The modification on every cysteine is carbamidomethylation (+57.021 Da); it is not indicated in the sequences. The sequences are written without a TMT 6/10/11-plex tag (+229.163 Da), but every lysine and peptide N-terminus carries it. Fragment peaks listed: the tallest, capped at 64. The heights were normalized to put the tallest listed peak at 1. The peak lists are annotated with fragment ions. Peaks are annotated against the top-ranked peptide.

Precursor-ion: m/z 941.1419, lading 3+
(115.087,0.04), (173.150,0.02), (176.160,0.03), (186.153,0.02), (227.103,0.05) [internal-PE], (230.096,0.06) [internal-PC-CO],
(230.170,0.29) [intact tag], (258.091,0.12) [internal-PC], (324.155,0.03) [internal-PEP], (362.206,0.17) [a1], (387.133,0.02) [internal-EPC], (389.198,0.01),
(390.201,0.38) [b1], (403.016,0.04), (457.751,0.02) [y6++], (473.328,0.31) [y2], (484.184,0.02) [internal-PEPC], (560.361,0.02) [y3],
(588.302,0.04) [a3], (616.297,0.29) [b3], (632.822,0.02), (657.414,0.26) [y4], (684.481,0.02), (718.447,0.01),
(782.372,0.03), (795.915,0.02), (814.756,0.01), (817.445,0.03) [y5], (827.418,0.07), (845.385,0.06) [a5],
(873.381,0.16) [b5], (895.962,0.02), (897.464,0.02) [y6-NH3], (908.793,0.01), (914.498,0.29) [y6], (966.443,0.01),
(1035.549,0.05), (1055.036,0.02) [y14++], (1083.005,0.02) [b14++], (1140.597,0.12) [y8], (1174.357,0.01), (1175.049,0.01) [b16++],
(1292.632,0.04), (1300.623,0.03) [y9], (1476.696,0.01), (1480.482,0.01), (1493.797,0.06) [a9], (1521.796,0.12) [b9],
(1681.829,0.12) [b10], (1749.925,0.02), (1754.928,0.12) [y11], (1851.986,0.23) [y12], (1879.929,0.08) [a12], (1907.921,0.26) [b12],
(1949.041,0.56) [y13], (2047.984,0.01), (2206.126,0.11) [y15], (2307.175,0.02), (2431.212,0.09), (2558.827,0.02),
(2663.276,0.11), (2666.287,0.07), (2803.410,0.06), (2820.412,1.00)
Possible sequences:
  CPEPCPPPKCPEPCPSPK, 0.99
Modified residues: only the fixed ones; Chemical formula: C114[13C]12H200N27[15N]3O34S4; Calculated monoisotopic mass: 2820.4040 Da; Matched intensity: 70%; Backbone bonds with an ion: 13 of 17; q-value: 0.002; From protein: Small proline-rich protein 2D (SPRR2D, P22532); Neutral mass: 2820.404 Da

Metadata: The sample was prepared from Homo sapiens. Conditions of this sample: material: esophageal biopsy; multiplexed: Barrett's esophagus, paired adjacent normal and non-Barrett's control biopsies. The enzyme used for digestion was trypsin. What were the spectra measured on? Q Exactive HF-X. Processing: isotope clusters collapsed and converted to charge 1; other peaks left as measured.